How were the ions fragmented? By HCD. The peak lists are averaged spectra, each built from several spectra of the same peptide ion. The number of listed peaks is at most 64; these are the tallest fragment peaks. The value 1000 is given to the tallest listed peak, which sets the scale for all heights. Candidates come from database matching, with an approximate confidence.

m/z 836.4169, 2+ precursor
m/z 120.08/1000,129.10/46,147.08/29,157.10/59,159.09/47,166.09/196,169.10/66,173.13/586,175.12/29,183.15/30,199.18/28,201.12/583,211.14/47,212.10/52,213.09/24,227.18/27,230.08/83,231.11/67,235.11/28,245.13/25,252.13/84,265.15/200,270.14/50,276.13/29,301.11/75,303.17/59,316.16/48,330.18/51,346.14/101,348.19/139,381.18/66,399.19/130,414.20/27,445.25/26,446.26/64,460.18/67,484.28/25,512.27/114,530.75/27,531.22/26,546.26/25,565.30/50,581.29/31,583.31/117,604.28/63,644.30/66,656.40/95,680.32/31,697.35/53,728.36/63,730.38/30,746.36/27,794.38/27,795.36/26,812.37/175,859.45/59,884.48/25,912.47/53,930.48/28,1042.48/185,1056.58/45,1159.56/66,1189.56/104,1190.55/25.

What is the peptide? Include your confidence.
SIFPATELANDFTVF (prob. 99%)

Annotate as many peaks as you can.
| m/z | ion |
|---|---|
| 120.08 | imm(F) |
| 166.09 | y1 |
| 169.10 | internal PA |
| 173.13 | a2 |
| 201.12 | b2 |
| 230.08 | internal ND |
| 245.13 | internal FP |
| 252.13 | internal PAT-H2O |
| 265.15 | y2 |
| 270.14 | internal PAT |
| 301.11 | internal AND |
| 316.16 | internal FPA |
| 330.18 | b3-H2O |
| 348.19 | b3 |
| 399.19 | internal PATE |
| 414.20 | internal LAND |
| 445.25 | b4 |
| 512.27 | internal PATEL |
| 583.31 | internal PATELA |
| 728.36 | b7-H2O |
| 746.36 | b7 |
| 795.36 | y7-H2O |
| 859.45 | b8 |
| 912.47 | b9-H2O |
| 930.48 | b9 |
| 1159.56 | b11 |

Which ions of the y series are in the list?
y1 and y2.

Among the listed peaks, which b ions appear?
b2, b3, b4, b7, b8, b9 and b11.